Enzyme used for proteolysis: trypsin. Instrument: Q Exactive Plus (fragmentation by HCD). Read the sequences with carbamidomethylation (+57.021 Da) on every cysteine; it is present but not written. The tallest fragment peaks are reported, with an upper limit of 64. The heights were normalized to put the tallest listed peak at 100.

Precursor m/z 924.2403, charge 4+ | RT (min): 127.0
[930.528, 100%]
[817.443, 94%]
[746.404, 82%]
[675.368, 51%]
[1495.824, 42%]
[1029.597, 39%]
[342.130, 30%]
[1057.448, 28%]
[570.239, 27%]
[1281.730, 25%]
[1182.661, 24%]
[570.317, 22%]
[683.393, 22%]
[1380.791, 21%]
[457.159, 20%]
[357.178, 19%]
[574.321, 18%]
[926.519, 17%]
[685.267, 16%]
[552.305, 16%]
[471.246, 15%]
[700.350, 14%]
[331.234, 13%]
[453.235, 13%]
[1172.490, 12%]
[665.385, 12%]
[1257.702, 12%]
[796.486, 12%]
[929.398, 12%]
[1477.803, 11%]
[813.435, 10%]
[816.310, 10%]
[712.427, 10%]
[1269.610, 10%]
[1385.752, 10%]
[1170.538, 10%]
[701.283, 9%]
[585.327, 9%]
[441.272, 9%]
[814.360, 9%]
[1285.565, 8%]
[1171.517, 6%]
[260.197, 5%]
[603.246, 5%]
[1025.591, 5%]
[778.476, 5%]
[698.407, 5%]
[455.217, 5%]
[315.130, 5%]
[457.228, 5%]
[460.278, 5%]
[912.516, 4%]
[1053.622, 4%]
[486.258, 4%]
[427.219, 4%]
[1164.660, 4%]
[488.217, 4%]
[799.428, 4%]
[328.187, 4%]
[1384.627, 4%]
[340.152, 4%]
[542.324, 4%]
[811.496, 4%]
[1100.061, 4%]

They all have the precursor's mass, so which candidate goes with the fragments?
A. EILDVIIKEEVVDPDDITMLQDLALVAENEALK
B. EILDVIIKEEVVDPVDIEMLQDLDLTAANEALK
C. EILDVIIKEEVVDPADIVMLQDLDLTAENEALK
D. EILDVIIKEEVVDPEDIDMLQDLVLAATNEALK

Candidate D, EILDVIIKEEVVDPEDIDMLQDLVLAATNEALK.

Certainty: 99%
What each peak is: 260.197 (y2), 315.130 (int. NEA), 328.187 (int. LDV), 331.234 (y3), 342.130 (int. DPE), 357.178 (int. LQD), 441.272 (int. ILDV), 453.235 (b4-H2O), 455.217 (int. PEDI), 457.159 (int. DPED), 457.228 (int. EEVV), 460.278 (y4), 471.246 (b4), 486.258 (int. KEEV), 488.217 (int. DMLQ), 552.305 (b5-H2O), 570.239 (int. PEDID), 570.317 (b5), 574.321 (y5), 665.385 (b6-H2O), 675.368 (y6), 683.393 (b6), 701.283 (int. PEDIDM), 746.404 (y7), 778.476 (b7-H2O), 796.486 (b7), 799.428 (y8-H2O), 817.443 (y8), 912.516 (y9-H2O), 930.528 (y9), 1029.597 (y10), 1053.622 (b9), 1100.061 (y20²⁺), 1164.660 (b10-H2O), 1182.661 (b10), 1257.702 (y12), 1281.730 (b11), 1380.791 (b12), 1385.752 (y13), 1477.803 (b13-H2O), 1495.824 (b13)